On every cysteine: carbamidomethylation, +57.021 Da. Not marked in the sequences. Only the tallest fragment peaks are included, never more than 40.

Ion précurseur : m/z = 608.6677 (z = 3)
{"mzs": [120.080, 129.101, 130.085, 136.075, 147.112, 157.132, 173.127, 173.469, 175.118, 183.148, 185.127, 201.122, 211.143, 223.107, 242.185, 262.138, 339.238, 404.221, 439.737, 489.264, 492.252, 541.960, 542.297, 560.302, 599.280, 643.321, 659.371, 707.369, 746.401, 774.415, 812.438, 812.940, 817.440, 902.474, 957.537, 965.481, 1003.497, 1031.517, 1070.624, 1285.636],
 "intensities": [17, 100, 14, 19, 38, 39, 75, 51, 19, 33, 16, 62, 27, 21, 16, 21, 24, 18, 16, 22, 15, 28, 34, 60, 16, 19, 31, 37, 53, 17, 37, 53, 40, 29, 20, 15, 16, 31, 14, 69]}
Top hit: LSPLKPNAGEASVANLDK
Assignment confidence: 99%
Modified residues: none
Chemical formula: C79H134N22O27
Error: +1.3 ppm
Backbone bonds with an ion: 11 of 17
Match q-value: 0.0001
Measured neutral mass: 1822.981 Da
Stretches of unproven order: L1-S2, P3-L4, P6-A8, G9-E10, N15-L16
Identified fragments: 129.101 = y1-18 | 130.085 = y1-17 | 147.112 = y1 | 173.127 = a2 | 183.148 = int. PL-28 | 201.122 = b2 | 211.143 = int. PL | 242.185 = int. LK | 262.138 = y2 | 339.238 = int. PLK | 489.264 = y4 | 541.960 = y16^3 | 542.297 = y5-18 | 560.302 = y5 | 643.321 = y13^2 | 659.371 = y6 | 707.369 = y14^2 | 746.401 = y7 | 812.438 = y16^2 | 812.940 = y16^2 M+1 | 817.440 = y8 | 1003.497 = y10 | 1285.636 = y13

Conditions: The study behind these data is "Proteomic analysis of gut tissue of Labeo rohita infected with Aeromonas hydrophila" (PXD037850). This one is from Labeo rohita. The sample: material: intestine tissue; treatment: vehicle (PBS injection); time: 48 hours post infection. Enzyme used for proteolysis: trypsin. Fragmentation: HCD; instrument: Orbitrap Fusion.